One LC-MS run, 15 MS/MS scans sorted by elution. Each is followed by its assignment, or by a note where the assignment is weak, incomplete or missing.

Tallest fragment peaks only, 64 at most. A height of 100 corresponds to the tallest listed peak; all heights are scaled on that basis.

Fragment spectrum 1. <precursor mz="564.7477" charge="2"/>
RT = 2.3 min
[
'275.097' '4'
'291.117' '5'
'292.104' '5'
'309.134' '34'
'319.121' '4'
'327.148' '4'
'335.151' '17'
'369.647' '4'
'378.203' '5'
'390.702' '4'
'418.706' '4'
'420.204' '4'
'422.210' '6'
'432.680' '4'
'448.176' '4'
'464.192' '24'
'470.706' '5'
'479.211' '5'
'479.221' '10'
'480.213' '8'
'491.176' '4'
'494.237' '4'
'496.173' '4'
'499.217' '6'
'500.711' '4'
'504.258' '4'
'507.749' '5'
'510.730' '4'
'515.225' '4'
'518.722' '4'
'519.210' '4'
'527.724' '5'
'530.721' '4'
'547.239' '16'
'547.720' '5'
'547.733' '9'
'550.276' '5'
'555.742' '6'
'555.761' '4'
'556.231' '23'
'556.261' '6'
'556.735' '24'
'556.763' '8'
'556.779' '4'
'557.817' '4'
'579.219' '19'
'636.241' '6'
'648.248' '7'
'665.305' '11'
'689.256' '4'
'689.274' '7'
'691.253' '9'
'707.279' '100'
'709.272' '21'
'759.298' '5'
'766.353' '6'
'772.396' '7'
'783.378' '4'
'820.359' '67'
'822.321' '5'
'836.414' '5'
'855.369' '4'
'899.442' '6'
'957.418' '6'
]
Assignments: nothing assigned
Top candidate: no confident match

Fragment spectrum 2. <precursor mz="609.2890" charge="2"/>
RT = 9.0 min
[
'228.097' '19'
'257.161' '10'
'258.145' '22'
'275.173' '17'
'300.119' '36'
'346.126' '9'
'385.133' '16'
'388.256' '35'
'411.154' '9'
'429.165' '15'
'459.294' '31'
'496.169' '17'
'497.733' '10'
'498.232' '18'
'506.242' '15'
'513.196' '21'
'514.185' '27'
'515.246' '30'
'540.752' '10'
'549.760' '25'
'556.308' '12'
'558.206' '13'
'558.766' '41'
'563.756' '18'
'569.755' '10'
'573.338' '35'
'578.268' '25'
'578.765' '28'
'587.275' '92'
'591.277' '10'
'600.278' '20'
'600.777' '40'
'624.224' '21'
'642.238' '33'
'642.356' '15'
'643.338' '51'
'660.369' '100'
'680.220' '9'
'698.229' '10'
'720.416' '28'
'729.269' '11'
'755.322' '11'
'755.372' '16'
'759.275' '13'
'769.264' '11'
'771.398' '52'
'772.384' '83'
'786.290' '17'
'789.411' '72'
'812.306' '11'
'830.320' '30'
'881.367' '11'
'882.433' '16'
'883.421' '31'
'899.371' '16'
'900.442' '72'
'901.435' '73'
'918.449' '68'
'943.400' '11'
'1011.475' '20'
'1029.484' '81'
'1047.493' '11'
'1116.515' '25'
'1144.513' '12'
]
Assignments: 275.173 -> y2 +QK, 388.256 -> y3 +L, 459.294 -> y4 +A, 573.338 -> y5 +N, 660.369 -> y6 +S, 789.411 -> y7 +E, 900.442 -> y8 +E[Dehydrated], 1029.484 -> y9 +E, 515.246 -> y9++, 1116.515 -> y10 +S, 558.766 -> y10++, 429.165 -> b4, 558.206 -> b5 +E, 759.275 -> b7 +SN, 830.320 -> b8 +A, 943.400 -> b9 +L, 257.161 -> y2-H2O, 258.145 -> y2-NH3, 556.308 -> y5-NH3, 642.356 -> y6-H2O, 643.338 -> y6-NH3, 771.398 -> y7-H2O, 772.384 -> y7-NH3, 882.433 -> y8-H2O, 883.421 -> y8-NH3, 1011.475 -> y9-H2O, 506.242 -> y9-H2O++, 549.760 -> y10-H2O++, 300.119 -> b3-H2O, 411.154 -> b4-H2O, 812.306 -> b8-H2O, 600.278 -> precursor-H2O++, 600.777 -> precursor-NH3++
Top candidate: TSEE[Dehydrated]ESNALQK, probability 75% or TSE[Dehydrated]EESNALQK, probability 15%

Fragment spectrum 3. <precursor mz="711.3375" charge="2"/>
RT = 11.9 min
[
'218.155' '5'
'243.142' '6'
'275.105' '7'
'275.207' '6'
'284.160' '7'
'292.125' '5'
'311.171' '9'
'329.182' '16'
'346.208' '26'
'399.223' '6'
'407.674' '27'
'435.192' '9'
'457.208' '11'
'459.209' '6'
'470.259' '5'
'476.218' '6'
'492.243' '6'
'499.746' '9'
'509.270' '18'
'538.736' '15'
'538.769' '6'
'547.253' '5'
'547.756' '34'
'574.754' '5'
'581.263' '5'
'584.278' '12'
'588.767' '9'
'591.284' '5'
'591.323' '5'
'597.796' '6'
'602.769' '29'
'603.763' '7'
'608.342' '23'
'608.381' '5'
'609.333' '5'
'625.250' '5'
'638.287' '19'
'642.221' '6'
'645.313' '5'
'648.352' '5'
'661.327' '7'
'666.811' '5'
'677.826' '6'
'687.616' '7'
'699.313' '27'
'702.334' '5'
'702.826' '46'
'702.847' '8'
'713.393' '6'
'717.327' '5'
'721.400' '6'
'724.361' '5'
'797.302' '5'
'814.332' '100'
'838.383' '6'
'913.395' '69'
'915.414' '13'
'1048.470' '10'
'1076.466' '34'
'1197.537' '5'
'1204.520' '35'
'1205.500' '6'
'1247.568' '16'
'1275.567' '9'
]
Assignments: 346.208 -> y3 +QAK, 509.270 -> y4 +Y, 608.342 -> y5 +V, 838.383 -> y7 +DD, 584.278 -> b5, 699.313 -> b6 +D, 814.332 -> b7 +D, 407.674 -> b7++, 913.395 -> b8 +V, 457.208 -> b8++, 1076.466 -> b9 +Y, 538.736 -> b9++, 1204.520 -> b10 +Q, 602.769 -> b10++, 1275.567 -> b11 +A, 638.287 -> b11++, 329.182 -> y3-NH3, 492.243 -> y4-NH3, 591.323 -> y5-NH3, 797.302 -> b7-NH3, 1048.470 -> a9, 1247.568 -> a11, 702.334 -> precursor-H2O++, 702.826 -> precursor-NH3++
Top candidate: [Carbamidomethyl]-PASRDDDVYQAK, probability 60% or PASRD[Carbamidomethyl]DDVYQAK, probability 10% or anything else, probability 30%

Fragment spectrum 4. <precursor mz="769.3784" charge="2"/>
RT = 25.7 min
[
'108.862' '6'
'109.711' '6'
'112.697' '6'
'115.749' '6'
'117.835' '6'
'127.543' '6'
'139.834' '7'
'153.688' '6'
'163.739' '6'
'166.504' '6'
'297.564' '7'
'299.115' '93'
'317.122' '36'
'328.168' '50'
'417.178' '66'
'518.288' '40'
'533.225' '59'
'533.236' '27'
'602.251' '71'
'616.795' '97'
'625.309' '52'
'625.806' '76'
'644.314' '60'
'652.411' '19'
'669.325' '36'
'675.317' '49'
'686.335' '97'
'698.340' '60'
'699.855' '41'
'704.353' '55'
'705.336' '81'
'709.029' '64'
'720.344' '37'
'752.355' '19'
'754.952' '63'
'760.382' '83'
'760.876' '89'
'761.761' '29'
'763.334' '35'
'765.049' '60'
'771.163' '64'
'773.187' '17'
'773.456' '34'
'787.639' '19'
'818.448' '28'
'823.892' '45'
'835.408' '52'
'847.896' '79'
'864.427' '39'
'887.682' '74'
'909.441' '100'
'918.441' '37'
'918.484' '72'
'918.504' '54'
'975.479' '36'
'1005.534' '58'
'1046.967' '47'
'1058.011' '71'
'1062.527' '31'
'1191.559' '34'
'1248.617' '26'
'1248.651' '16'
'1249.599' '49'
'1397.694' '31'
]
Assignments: nothing assigned
Top candidate: unidentified

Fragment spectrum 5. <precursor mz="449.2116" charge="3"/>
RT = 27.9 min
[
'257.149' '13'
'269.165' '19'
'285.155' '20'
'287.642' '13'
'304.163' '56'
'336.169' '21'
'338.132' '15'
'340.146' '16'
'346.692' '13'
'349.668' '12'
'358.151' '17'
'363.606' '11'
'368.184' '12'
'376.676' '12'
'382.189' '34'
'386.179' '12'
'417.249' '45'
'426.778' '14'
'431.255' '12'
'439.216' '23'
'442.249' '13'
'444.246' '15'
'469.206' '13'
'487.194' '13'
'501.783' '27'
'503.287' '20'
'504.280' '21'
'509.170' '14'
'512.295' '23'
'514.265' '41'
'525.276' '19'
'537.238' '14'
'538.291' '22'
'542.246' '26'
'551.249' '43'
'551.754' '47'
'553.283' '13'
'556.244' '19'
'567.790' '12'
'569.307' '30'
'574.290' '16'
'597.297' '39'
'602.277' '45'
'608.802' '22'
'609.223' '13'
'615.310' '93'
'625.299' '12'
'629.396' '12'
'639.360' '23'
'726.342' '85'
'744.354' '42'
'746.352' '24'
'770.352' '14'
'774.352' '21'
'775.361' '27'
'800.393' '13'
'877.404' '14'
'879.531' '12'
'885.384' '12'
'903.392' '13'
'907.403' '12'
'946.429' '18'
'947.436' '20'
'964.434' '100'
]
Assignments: 304.163 -> y2 +ER, 417.249 -> y3 +L, 504.280 -> y4 +S, 615.310 -> y5 +E[Dehydrated], 744.354 -> y6 +E, 907.403 -> y7 +Y, 964.434 -> y8 +G, 551.249 -> y9++ +H, 382.189 -> b3 +MLH, 439.216 -> b4 +G, 602.277 -> b5 +Y, 597.297 -> y5-H2O, 726.342 -> y6-H2O, 946.429 -> y8-H2O, 542.246 -> y9-H2O++, 358.151 -> internal HGY, 487.194 -> internal HGYE, 551.754 -> y9++ iso1, 947.436 -> y8-H2O iso1
Top candidate: MLHGYEE[Dehydrated]SLER, probability 85% or anything else, probability 15%
PTMs: dehydration on E7
Explained intensity: 51%
Backbone bonds with an ion: 8 of 10
Residues the ladder does not order: M1-L2, E10-R11

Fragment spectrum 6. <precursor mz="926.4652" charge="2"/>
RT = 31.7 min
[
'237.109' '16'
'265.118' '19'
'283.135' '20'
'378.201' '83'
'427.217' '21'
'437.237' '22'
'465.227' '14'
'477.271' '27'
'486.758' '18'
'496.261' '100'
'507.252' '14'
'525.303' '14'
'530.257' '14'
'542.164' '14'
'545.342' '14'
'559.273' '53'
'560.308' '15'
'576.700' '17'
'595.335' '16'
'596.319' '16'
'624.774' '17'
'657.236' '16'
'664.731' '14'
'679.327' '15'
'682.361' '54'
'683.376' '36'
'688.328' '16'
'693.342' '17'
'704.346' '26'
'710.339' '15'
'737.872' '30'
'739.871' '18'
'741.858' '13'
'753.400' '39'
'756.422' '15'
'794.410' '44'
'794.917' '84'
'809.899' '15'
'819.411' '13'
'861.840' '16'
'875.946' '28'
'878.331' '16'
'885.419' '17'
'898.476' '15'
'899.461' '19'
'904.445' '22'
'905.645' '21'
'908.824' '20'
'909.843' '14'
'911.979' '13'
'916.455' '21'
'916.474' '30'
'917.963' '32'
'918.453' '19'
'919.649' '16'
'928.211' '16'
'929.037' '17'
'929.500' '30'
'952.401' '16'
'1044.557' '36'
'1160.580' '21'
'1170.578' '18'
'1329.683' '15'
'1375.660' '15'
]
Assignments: 496.261 -> y4, 595.335 -> y5 +V, 682.361 -> y6 +S, 753.400 -> y7 +A, 916.455 -> y8 +Y, 1044.557 -> y9 +K, 1375.660 -> y12 +TDD, 688.328 -> y12++, 737.872 -> y13++ +V, 794.410 -> y14++ +I, 875.946 -> y15++ +Y, 265.118 -> b2 +TY, 378.201 -> b3 +I, 477.271 -> b4 +V, 693.342 -> b6 +TD, 1170.578 -> b10, 679.327 -> y12-H2O++, 560.308 -> b5-H2O, 918.453 -> b8-H2O, 917.963 -> precursor-NH3++
Top candidate: TYIVTDDKYASVPHSR, probability 75% or anything else, probability 25%

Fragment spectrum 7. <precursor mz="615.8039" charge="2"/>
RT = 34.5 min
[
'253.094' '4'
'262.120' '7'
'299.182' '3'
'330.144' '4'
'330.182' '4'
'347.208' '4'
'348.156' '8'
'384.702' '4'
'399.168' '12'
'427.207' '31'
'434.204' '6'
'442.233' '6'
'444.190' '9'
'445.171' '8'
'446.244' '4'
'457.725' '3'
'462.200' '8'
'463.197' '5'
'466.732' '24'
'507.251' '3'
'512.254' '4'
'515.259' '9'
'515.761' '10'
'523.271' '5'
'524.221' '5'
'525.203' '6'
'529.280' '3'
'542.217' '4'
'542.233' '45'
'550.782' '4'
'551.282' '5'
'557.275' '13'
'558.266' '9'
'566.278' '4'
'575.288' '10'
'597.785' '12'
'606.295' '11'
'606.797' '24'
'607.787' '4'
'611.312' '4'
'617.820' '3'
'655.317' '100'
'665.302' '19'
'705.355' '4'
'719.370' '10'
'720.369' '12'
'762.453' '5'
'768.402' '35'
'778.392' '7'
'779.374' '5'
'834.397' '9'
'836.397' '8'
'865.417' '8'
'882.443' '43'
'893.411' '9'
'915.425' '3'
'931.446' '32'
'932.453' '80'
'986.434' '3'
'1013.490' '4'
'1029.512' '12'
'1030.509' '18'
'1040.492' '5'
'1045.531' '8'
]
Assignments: 427.207 -> y3 +HDR, 542.233 -> y4 +D, 655.317 -> y5 +I, 768.402 -> y6 +I, 384.702 -> y6++, 882.443 -> y7 +N, 1029.512 -> y8 +F, 515.259 -> y8++, 550.782 -> y9++ +A, 348.156 -> b3 +EAF, 462.200 -> b4 +N, 575.288 -> b5 +I, 524.221 -> y4-H2O, 525.203 -> y4-NH3, 865.417 -> y7-NH3, 330.144 -> b3-H2O, 444.190 -> b4-H2O, 445.171 -> b4-NH3, 557.275 -> b5-H2O, 434.204 -> a4, 606.295 -> precursor-H2O++, 253.094 -> internal DH, 262.120 -> internal FN, 515.761 -> y8++ iso1, 551.282 -> y9++ iso1, 606.797 -> precursor-H2O++ iso1, 1030.509 -> y8 iso1
Top candidate: EAFNIIDHDR as its M+1 isotope, probability 99%
PTMs: none
Explained intensity: 57%
Backbone bonds with an ion: 7 of 9
Residues the ladder does not order: H8-R10

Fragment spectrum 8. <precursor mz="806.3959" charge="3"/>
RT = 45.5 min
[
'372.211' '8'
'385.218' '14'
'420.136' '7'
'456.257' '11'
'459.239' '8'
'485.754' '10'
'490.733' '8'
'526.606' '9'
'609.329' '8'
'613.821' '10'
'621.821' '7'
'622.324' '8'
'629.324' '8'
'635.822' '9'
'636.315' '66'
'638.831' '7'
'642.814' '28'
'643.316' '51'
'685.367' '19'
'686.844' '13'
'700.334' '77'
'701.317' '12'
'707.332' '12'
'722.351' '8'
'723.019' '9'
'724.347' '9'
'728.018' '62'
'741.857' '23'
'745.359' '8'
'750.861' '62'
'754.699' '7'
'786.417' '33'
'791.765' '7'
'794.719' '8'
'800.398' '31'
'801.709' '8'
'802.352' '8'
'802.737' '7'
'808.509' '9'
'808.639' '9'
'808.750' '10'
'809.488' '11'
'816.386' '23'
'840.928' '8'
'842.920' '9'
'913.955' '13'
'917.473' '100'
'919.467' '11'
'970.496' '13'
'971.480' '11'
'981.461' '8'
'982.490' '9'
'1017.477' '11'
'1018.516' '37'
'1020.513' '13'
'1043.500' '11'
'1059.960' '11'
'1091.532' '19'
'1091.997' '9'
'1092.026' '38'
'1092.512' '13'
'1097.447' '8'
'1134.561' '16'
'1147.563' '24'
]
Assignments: 707.332 -> y5, 917.473 -> y7 +PL, 459.239 -> y7++, 1018.516 -> y8 +T, 1147.563 -> y9 +E, 724.347 -> y11++ +FH[Oxidation], 816.386 -> y13++ +PS, 981.461 -> y16++ +TQT, 385.218 -> b3 +RLD, 456.257 -> b4 +A, 685.367 -> b6 +TQ, 786.417 -> b7 +T, 970.496 -> b9 +PS, 485.754 -> b9++, 635.822 -> b11++ +FH[Oxidation], 700.334 -> b12++ +E, 750.861 -> b13++ +T, 741.857 -> b13-H2O++, 800.398 -> precursor-H2O+++, 420.136 -> internal C[Carbamidomethyl]C[Carbamidomethyl]V
Top candidate: RLDATQTPSFH[Oxidation]ETPLLC[Carbamidomethyl]C[Carbamidomethyl]VR, probability 25% or anything else, probability 75%

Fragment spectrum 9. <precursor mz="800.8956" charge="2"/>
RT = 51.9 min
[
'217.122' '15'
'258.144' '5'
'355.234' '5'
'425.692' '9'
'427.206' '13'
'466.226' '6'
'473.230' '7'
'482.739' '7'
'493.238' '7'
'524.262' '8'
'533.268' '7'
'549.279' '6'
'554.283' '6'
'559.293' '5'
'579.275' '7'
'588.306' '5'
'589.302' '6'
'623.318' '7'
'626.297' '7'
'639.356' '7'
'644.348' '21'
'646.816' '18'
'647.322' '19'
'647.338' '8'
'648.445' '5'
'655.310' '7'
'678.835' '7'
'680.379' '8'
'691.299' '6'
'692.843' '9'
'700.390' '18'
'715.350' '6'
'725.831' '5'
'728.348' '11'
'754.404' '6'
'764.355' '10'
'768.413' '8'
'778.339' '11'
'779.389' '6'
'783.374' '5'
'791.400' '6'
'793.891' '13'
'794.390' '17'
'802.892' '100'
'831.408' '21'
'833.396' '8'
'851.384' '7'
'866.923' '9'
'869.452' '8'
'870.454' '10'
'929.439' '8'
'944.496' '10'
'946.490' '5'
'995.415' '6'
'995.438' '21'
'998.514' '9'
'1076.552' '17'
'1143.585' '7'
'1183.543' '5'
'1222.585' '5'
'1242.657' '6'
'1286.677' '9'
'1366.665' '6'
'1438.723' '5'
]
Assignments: 217.122 -> y2 +PT, 833.396 -> y7, 1222.585 -> y10 +FLE, 639.356 -> b6, 768.413 -> b7 +E, 869.452 -> b8 +T, 579.275 -> b10++ +QC[Carbamidomethyl], 692.843 -> b12++ +LN, 1366.665 -> b12-H2O
Top candidate: LAGHFLETQC[Carbamidomethyl]LNPT, probability 75% or anything else, probability 25%

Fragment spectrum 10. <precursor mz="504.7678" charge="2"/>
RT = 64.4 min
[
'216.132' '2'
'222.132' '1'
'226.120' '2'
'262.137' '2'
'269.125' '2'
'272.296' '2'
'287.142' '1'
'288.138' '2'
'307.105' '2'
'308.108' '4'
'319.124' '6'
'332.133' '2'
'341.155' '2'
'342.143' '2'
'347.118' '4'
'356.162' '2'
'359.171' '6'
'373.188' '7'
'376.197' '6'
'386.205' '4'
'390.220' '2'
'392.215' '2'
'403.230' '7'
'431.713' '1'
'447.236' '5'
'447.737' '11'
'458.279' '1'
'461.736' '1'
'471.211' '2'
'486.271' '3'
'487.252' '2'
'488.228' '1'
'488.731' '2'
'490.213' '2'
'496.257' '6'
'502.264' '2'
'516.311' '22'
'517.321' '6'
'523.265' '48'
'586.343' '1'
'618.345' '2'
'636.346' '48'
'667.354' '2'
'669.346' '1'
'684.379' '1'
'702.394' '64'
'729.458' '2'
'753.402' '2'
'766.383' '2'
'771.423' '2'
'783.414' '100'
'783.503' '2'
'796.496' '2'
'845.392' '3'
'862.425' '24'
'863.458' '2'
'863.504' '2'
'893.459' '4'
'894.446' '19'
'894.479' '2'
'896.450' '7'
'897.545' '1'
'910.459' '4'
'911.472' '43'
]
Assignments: 376.197 -> y3 +NSR, 523.265 -> y4 +F, 262.137 -> y4++, 636.346 -> y5 +I, 783.414 -> y6 +F, 392.215 -> y6++, 911.472 -> y7 +Q, 226.120 -> b2 +PQ, 373.188 -> b3 +F, 486.271 -> b4 +I, 359.171 -> y3-NH3, 618.345 -> y5-H2O, 766.383 -> y6-NH3, 893.459 -> y7-H2O, 894.446 -> y7-NH3, 447.236 -> y7-H2O++, 356.162 -> b3-NH3, 458.279 -> a4, 496.257 -> precursor-NH3++
Top candidate: PQFIFNSR, probability 99%
PTMs: none
Explained intensity: 58%
Backbone bonds with an ion: 5 of 7
Peptide ends: one end was not made by the enzyme
Residues the ladder does not order: N6-R8

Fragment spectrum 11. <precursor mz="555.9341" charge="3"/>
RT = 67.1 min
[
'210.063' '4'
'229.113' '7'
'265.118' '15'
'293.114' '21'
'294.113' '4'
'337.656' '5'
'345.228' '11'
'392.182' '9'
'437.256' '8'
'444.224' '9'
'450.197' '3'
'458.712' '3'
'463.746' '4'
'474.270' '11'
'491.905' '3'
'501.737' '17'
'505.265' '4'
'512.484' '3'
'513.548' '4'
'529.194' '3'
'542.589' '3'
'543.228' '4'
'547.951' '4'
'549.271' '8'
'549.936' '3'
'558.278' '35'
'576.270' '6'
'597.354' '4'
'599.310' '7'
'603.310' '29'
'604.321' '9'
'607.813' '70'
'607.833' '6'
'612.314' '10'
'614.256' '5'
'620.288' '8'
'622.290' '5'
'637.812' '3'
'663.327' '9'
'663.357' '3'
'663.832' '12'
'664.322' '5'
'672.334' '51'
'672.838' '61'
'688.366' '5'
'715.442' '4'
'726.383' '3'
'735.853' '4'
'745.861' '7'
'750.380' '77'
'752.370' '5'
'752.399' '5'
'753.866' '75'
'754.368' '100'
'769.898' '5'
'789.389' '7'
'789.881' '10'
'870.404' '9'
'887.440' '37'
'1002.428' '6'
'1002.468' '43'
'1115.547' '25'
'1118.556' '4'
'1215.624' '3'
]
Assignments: 345.228 -> y3 +AVR, 474.270 -> y4 +E, 603.310 -> y5 +E, 750.380 -> y6 +F, 887.440 -> y7 +H, 444.224 -> y7++, 1002.468 -> y8 +D, 501.737 -> y8++, 1115.547 -> y9 +L, 558.278 -> y9++, 607.813 -> y10++ +V, 672.334 -> y11++ +E, 753.866 -> y12++ +Y, 789.389 -> y13++ +A, 870.404 -> y7-NH3, 549.271 -> y9-H2O++, 265.118 -> internal YE-CO, 293.114 -> internal YE, 392.182 -> internal YEV, 505.265 -> internal YEVL, 672.838 -> y11++ iso1, 754.368 -> y12++ iso1
Top candidate: SAYEVLDHFEEAVR as its M+1 isotope, probability 99%
PTMs: none
Explained intensity: 77%
Backbone bonds with an ion: 11 of 13
Residues the ladder does not order: A12-R14

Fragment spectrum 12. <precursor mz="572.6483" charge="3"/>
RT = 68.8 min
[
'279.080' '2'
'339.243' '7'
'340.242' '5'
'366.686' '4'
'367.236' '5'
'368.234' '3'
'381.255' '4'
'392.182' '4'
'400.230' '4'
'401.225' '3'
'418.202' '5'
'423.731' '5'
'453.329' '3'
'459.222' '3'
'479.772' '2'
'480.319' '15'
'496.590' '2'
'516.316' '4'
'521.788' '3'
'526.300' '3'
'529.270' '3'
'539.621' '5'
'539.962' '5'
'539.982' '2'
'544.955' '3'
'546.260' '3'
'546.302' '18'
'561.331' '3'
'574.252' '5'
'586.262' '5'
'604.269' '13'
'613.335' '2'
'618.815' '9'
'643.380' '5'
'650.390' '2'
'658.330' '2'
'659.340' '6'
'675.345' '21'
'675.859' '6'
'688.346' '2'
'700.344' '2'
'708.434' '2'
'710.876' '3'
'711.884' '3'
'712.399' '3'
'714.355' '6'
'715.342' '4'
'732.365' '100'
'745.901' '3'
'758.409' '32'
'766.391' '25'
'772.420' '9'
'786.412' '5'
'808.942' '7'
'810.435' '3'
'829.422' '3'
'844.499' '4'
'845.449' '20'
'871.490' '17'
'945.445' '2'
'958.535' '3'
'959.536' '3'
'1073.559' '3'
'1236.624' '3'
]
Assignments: 546.302 -> y4, 675.345 -> y5 +E, 732.365 -> y6 +G, 366.686 -> y6++, 845.449 -> y7 +L, 958.535 -> y8 +L, 479.772 -> y8++, 1073.559 -> y9 +D, 1236.624 -> y10 +Y, 618.815 -> y10++, 710.876 -> y12++ +AI, 808.942 -> y14++ +IT[Dehydrated], 367.236 -> b4, 480.319 -> b5 +I, 643.380 -> b6 +Y, 758.409 -> b7 +D, 871.490 -> b8 +L, 400.230 -> y3-NH3, 529.270 -> y4-NH3, 714.355 -> y6-H2O, 715.342 -> y6-NH3, 392.182 -> internal IYD, 959.536 -> y8 iso1
Top candidate: VIT[Dehydrated]AIYDLLGEENRK, probability 85% or anything else, probability 15%
PTMs: dehydration on T3
Explained intensity: 62%
Backbone bonds with an ion: 10 of 14
Residues the ladder does not order: I2-T3, E12-K15

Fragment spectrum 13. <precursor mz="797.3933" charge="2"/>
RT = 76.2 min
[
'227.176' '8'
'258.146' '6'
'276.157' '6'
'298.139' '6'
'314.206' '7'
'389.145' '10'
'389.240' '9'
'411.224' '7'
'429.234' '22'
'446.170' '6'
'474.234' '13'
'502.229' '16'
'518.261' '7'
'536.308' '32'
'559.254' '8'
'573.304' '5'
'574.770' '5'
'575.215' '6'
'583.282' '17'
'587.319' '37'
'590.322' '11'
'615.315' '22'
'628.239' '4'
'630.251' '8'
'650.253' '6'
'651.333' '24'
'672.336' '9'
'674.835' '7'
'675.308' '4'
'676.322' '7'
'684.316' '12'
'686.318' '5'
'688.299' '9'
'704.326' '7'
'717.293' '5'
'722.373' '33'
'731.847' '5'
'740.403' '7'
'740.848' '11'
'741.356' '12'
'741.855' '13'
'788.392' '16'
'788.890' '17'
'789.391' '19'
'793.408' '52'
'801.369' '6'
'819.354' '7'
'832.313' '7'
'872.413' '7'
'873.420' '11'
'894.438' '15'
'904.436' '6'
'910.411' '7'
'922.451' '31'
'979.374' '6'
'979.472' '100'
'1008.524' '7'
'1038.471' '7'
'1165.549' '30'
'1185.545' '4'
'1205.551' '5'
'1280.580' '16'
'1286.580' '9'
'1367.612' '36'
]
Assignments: 389.240 -> y3 +VE[Methyl]K, 536.308 -> y4 +F, 651.333 -> y5 +D, 722.373 -> y6 +A, 793.408 -> y7 +A, 922.451 -> y8 +E, 979.472 -> y9 +G, 1165.549 -> y10 +W, 583.282 -> y10++, 1280.580 -> y11 +D, 314.206 -> b3 +VLT, 429.234 -> b4 +D, 615.315 -> b5 +W, 672.336 -> b6 +G, 801.369 -> b7 +E, 872.413 -> b8 +A, 1205.551 -> b11 +ADF, 904.436 -> y8-H2O, 574.770 -> y10-NH3++, 411.224 -> b4-H2O, 587.319 -> a5, 788.392 -> precursor-H2O++, 788.890 -> precursor-NH3++, 789.391 -> precursor-NH3++ iso1
Top candidate: VLTDWGEAADFVE[Methyl]K, probability 60% or anything else, probability 40%

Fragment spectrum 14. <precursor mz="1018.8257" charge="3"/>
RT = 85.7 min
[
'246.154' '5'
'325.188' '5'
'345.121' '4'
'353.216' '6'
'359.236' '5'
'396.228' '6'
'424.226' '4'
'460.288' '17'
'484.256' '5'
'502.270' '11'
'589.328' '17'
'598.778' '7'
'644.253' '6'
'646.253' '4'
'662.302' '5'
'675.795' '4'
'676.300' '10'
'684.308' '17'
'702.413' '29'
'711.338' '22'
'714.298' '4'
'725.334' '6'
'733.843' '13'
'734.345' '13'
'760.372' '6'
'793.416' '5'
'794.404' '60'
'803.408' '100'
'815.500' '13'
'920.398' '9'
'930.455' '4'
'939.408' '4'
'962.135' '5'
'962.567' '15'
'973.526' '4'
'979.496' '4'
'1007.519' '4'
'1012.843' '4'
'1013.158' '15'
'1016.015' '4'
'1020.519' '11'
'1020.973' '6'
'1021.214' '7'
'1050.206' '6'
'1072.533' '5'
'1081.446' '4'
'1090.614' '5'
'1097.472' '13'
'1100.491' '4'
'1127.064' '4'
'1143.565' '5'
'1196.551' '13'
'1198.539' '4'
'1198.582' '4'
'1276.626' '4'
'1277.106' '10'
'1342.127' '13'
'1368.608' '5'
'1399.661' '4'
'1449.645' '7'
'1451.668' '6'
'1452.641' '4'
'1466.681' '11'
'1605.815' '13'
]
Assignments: nothing assigned
Top candidate: unassigned

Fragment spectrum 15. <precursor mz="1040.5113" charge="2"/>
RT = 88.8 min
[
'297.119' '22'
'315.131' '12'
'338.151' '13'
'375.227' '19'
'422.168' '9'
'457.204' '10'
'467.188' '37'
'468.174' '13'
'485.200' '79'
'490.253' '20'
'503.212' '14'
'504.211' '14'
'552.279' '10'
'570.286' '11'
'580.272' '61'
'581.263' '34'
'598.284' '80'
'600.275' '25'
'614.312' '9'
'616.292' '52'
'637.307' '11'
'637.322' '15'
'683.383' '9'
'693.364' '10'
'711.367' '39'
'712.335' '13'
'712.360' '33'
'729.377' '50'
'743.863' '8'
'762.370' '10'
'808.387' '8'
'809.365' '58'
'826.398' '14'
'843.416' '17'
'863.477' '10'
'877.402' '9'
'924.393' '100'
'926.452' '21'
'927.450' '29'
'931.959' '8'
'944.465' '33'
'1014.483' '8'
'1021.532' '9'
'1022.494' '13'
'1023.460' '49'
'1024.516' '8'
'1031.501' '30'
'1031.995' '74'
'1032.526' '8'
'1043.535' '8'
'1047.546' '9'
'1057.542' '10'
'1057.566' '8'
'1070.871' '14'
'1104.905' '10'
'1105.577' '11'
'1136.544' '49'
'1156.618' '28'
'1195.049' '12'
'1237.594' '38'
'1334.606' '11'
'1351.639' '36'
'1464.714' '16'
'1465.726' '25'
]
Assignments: 375.227 -> y3 +LDK, 490.253 -> y4 +D, 637.322 -> y5 +F, 809.365 -> y7 +GD, 924.393 -> y8 +D, 1023.460 -> y9 +V, 1136.544 -> y10 +L, 1237.594 -> y11 +T, 1351.639 -> y12 +N, 1464.714 -> y13 +L, 503.212 -> b5, 616.292 -> b6 +I, 729.377 -> b7 +L, 843.416 -> b8 +N, 944.465 -> b9 +T, 1057.542 -> b10 +L, 1156.618 -> b11 +V, 1334.606 -> y12-NH3, 485.200 -> b5-H2O, 598.284 -> b6-H2O, 711.367 -> b7-H2O, 826.398 -> b8-NH3, 926.452 -> b9-H2O, 927.450 -> b9-NH3, 1031.501 -> precursor-H2O++, 1031.995 -> precursor-NH3++, 1465.726 -> y13 iso1
Top candidate: E[Carbamidomethyl]ASSAILNTLVDGDFDLDK, probability 50% or [Carbamidomethyl]-EASSAILNTLVDGDFDLDK, probability 10% or anything else, probability 40%

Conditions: Source species: Adineta vaga. Sample details: material: whole animal soluble protein extract. Digestion was done with trypsin. Tandem mass spectra were obtained on timsTOF Pro.